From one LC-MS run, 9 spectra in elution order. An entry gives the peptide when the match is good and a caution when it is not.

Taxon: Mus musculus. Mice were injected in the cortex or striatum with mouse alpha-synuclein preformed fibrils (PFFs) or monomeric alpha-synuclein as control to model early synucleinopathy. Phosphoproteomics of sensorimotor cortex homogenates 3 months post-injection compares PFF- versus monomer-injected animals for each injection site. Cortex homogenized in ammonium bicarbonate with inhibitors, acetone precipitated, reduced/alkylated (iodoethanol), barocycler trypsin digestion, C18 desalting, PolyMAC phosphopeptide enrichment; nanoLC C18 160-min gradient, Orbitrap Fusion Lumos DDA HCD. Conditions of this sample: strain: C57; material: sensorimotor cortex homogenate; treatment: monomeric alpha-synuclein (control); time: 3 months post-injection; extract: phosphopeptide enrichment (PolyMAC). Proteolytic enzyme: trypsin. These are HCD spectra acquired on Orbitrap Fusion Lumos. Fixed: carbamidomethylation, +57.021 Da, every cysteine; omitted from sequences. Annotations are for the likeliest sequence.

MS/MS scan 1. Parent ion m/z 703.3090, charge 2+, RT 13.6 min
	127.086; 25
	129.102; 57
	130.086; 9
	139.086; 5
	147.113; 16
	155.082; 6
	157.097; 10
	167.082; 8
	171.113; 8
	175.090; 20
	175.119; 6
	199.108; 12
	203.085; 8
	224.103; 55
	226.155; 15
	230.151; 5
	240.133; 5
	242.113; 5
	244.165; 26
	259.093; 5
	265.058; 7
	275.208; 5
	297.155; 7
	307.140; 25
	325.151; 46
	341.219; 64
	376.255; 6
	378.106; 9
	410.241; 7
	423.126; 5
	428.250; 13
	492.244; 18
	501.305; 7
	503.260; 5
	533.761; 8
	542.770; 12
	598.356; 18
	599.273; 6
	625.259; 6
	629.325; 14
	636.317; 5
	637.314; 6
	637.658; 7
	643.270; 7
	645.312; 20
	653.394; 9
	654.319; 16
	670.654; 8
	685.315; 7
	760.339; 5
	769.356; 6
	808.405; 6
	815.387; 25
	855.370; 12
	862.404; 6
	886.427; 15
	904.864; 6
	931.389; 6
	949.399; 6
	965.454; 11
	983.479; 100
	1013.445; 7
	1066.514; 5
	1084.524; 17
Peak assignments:
147.113	y1 +K
244.165	y2 +P
341.219	y3 +P
428.250	y4 +S
629.325	y7 +GSG
815.387	y9 +GE
886.427	y10 +A
983.479	y11 +P
492.244	y11++
1084.524	y12 +T
542.770	y12++
265.058	b2 +S[Phospho]P
423.126	b4 +GT
129.102	y1-H2O
130.086	y1-NH3
226.155	y2-H2O
410.241	y4-H2O
1066.514	y12-H2O
533.761	y12-H2O++
167.082	b2-H3PO4
224.103	b3-H3PO4
325.151	b4-H3PO4
654.319	prec-H3PO4++
127.086	internal PG-CO
155.082	internal PG
171.113	internal TP-CO
199.108	internal TP
242.113	internal GSP
Top candidate: S[Phospho]PGTPAGEGSGSPPK, highly likely

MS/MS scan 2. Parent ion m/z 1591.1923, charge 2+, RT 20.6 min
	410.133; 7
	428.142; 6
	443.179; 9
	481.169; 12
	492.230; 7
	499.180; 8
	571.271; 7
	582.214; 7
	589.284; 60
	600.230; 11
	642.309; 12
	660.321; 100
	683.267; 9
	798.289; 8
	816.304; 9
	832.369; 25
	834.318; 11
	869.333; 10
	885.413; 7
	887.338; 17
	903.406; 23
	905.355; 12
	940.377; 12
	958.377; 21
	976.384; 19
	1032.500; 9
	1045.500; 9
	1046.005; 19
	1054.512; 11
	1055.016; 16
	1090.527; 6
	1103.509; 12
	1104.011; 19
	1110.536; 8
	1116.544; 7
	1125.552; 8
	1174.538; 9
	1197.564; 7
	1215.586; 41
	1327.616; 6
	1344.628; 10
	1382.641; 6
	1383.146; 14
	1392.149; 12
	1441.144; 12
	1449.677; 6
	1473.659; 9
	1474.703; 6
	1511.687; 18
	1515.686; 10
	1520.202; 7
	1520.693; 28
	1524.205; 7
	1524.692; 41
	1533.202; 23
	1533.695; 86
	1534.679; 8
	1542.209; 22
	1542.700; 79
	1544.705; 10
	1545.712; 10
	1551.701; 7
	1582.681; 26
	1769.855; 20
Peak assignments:
492.230	y4
589.284	y5 +P
660.321	y6 +A
832.369	y8 +GD
903.406	y9 +A
1215.586	y12 +PSK
1344.628	y13 +E
1473.659	y14 +E
1544.705	y15 +A
1769.855	y17 +PK
1103.509	y21++
1174.538	y23++ +AA
834.318	b9
905.355	b10 +A
976.384	b11 +A
571.271	y5-H2O
642.309	y6-H2O
1197.564	y12-H2O
1054.512	y21-H3PO4++
1125.552	y23-H3PO4++
428.142	b5-H2O
499.180	b6-H2O
600.230	b7-H2O
816.304	b9-H2O
887.338	b10-H2O
958.377	b11-H2O
1542.209	prec-H3PO4++
1582.681	prec-NH3++
443.179	internal EEPS
1055.016	y21-H3PO4++ isotope
1104.011	y21++ isotope
1542.700	prec-H3PO4++ isotope
1545.712	y15 isotope
Top candidate: EGDGSATTDAAPATS[Phospho]PKAEEPSKAGDAPSEEK, more likely than not; or EGDGSATTDAAPAT[Phospho]SPKAEEPSKAGDAPSEEK, less likely
The peaks do not settle the modification site.

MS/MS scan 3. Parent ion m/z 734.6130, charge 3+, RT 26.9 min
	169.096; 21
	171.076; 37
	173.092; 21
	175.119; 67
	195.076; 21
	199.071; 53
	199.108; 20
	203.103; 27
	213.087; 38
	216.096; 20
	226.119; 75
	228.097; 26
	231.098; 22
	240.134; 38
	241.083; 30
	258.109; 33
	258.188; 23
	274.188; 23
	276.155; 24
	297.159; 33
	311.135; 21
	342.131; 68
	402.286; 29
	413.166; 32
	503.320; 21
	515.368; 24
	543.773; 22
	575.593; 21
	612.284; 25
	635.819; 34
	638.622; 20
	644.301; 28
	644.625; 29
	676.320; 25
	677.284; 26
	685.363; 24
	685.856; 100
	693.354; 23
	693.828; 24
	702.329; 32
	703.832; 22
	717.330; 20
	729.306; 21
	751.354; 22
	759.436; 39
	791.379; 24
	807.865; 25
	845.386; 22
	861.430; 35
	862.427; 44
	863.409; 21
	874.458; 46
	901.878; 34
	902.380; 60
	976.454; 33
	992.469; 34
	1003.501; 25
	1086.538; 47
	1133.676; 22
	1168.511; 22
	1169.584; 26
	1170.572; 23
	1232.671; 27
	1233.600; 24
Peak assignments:
175.119	y1 +R
274.188	y2 +V
402.286	y3 +K
515.368	y4 +L
258.188	y4++
759.436	y6 +ED
874.458	y7 +D
1003.501	y8 +E
1086.538	y9-H3PO4
543.773	y9-H3PO4++
228.097	b3-H2O
Top candidate: GSTES[Phospho]CNTTT[Phospho]EDEDLKVR, less likely; or GS[Phospho]TESCNTTT[Phospho]EDEDLKVR, less likely; or GST[Phospho]ESCNTTT[Phospho]EDEDLKVR, less likely; or GSTESCNT[Phospho]TT[Phospho]EDEDLKVR, less likely
The peaks do not settle the modification site.

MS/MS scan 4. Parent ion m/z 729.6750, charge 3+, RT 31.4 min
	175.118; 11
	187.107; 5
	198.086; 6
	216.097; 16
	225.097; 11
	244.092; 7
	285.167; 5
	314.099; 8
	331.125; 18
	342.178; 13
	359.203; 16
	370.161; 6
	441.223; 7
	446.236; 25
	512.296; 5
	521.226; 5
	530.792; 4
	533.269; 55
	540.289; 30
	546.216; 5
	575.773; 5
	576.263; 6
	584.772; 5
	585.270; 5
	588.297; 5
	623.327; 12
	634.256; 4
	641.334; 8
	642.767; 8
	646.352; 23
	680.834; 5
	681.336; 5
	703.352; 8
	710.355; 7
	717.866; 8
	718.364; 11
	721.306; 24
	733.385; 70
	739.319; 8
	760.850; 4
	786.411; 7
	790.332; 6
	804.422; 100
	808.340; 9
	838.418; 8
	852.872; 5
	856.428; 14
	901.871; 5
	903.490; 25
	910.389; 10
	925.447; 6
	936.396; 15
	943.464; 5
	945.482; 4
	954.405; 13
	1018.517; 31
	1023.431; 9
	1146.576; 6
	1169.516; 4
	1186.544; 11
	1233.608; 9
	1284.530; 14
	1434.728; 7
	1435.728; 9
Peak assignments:
175.118	y1 +R
359.203	y3 +PS
446.236	y4 +S
533.269	y5 +S
646.352	y6 +L
733.385	y7 +S
804.422	y8 +A
903.490	y9 +V
1018.517	y10 +D
1146.576	y11 +Q
1233.608	y12 +S
681.336	y13++ +Q
285.167	b2 +RQ
739.319	b6
370.161	b6++
954.405	b8 +SQ
521.226	b9++ +S
1284.530	b11 +QD
642.767	b11++
342.178	y3-NH3
786.411	y8-H2O
441.223	b4-H3PO4
540.289	b5-H3PO4
641.334	b6-H3PO4
721.306	b6-H2O
808.340	b7-H2O
856.428	b8-H3PO4
936.396	b8-H2O
943.464	b9-H3PO4
1023.431	b9-H2O
1186.544	b11-H3PO4
634.256	b11-NH3++
187.107	internal SV
198.086	internal SQ-H2O
216.097	internal SQ
244.092	internal QD
331.125	internal SQD
Top candidate: RQS[Phospho]SVTSQSQDVASLSSPSR, about even; or RQSS[Phospho]VTSQSQDVASLSSPSR, about even
The peaks do not settle the modification site.

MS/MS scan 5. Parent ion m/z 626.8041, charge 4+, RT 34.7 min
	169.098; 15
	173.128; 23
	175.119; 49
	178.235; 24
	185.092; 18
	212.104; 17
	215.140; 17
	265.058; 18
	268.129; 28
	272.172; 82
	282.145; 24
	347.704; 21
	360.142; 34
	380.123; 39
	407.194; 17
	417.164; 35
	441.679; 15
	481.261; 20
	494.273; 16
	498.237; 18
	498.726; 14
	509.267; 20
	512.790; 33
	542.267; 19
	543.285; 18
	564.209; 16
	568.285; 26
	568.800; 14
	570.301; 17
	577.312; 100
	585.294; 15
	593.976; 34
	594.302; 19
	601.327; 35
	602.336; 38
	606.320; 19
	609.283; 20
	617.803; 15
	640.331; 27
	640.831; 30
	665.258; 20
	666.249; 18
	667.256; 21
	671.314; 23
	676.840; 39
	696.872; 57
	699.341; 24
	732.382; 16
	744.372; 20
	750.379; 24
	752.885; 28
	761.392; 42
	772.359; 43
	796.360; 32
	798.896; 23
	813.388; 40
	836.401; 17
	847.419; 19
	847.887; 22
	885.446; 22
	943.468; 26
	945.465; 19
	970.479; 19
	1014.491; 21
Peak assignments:
175.119	y1 +R
512.790	y9++
570.301	y10++ +D
542.267	b5
671.314	b6 +E
772.359	b7 +T
885.446	b8 +L
1014.491	b9 +E
640.331	y12-H3PO4++
696.872	y13-H3PO4++
761.392	y14-H3PO4++
640.831	y12-H3PO4++ isotope
Top candidate: RQEGAETLELS[Phospho]ADGRPVTTHTR, highly likely

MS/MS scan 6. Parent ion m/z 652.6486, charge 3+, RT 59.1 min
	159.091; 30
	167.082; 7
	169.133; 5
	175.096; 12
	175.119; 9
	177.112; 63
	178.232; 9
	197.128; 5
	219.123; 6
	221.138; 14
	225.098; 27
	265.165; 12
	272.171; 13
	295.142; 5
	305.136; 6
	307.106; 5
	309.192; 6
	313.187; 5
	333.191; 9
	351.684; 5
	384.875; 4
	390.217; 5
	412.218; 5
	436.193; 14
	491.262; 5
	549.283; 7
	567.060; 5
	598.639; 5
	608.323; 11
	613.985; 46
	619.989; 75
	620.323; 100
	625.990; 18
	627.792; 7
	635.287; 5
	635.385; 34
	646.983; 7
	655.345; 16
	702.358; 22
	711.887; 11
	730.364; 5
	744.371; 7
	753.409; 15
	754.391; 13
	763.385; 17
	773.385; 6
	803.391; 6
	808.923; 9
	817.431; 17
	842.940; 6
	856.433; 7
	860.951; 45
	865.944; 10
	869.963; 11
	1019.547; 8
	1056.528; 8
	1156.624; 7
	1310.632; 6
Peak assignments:
333.191	y2 +WK
390.217	y3 +G
491.262	y4 +T
702.358	y7 +PGG
351.684	y7++
773.385	y8 +A
1056.528	y10 +PW
655.345	y12++ +PR
711.887	y13++ +L
225.098	b2 +HS
627.792	b10++
753.409	y14-H3PO4++
817.431	y15-H3PO4++
860.951	y16-H3PO4++
436.193	b4-H3PO4
549.283	b5-H3PO4
763.385	b15-H3PO4++
856.433	b16-H3PO4++
619.989	prec-H3PO4+++
646.983	prec-NH3+++
159.091	W immonium
620.323	prec-H3PO4+++ isotope
Top candidate: HSQT[Phospho]LPRPWAPGGTGWK, almost certain

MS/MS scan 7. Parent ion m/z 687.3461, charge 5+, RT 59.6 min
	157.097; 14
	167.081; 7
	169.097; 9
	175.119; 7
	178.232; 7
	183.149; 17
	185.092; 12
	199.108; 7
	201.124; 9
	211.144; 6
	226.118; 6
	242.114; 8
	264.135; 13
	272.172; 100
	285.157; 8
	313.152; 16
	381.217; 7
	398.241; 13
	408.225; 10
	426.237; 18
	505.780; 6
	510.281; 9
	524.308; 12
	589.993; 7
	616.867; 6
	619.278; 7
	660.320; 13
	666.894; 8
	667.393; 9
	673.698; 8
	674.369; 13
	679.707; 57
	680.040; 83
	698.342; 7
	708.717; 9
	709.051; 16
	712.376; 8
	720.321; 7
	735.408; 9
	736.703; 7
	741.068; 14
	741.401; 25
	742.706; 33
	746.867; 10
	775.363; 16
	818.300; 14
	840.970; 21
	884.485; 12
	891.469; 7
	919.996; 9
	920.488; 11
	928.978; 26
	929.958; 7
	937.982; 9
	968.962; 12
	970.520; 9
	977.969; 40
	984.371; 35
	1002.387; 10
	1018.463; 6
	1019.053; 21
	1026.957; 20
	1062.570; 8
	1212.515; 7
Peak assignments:
175.119	y1 +R
272.172	y2 +P
524.308	y10++
666.894	y13++ +TLA
840.970	y16++ +PNH
884.485	y17++ +S
589.993	y17+++
919.996	y18++ +A
970.520	y19++ +T
1019.053	y20++ +P
679.707	y20+++
1062.570	y21++ +S
708.717	y21+++
741.068	y22+++ +P
199.108	b2 +TP
818.300	b7
1002.387	b9 +PS
1212.515	b11 +PL
720.321	b7-H3PO4
984.371	b9-H2O
667.393	y13++ isotope
680.040	y20+++ isotope
709.051	y21+++ isotope
741.401	y22+++ isotope
Top candidate: TPS[Phospho]PPEEPSPLPSPTASPNHTLAPASPAPVRPR, more likely than not

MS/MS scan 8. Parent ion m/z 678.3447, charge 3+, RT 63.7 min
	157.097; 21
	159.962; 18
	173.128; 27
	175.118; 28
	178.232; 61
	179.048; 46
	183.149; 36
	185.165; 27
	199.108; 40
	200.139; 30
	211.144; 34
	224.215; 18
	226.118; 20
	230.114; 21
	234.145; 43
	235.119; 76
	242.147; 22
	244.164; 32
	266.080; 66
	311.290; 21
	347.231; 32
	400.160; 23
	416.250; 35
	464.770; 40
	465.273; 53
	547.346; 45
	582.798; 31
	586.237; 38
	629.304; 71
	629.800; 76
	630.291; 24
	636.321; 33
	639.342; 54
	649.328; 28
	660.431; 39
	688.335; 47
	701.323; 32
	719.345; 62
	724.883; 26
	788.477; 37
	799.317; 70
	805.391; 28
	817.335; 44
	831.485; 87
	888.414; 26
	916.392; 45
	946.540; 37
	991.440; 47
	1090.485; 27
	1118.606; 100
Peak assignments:
234.145	y2 +SK
347.231	y3 +L
547.346	y5 +SI
660.431	y6 +L
788.477	y7 +Q
946.540	y9 +GT
235.119	b2 +HP
586.237	b5 +S[Phospho]LA
817.335	b8 +SSG
916.392	b9 +V
464.770	y9-H2O++
465.273	y9-NH3++
719.345	b8-H3PO4
799.317	b8-H2O
400.160	b8-H2O++
Top candidate: HPS[Phospho]LASSGVNGGTQLSILSK, highly likely; or HPSLAS[Phospho]SGVNGGTQLSILSK, less likely
The peaks do not settle the modification site.

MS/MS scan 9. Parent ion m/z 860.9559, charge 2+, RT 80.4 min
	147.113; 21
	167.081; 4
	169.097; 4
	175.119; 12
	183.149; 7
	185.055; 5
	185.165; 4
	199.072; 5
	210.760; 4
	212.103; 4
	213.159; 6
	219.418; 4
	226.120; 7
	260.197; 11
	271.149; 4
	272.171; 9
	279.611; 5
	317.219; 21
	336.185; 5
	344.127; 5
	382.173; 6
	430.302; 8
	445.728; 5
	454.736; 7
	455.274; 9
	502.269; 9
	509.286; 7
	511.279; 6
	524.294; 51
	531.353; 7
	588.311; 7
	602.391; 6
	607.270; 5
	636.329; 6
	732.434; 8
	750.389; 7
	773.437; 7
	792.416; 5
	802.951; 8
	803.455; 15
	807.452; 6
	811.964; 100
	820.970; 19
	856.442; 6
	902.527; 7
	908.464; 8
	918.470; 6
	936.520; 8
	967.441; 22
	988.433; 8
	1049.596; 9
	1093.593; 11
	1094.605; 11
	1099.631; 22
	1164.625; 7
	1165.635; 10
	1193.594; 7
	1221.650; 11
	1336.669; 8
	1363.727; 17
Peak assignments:
147.113	y1 +K
260.197	y2 +L
317.219	y3 +G
430.302	y4 +L
531.353	y5 +T
602.391	y6 +A
1099.631	y11
271.149	b2 +RN
455.274	b4 +LA
524.294	b5-H3PO4
750.389	b7-H3PO4
908.464	b9-H3PO4
988.433	b9-H2O
454.736	b9-H3PO4++
511.279	b10-H3PO4++
1363.727	b14-H3PO4
811.964	prec-H3PO4++
Top candidate: RNLAS[Phospho]PEGTLATLGLK, almost certain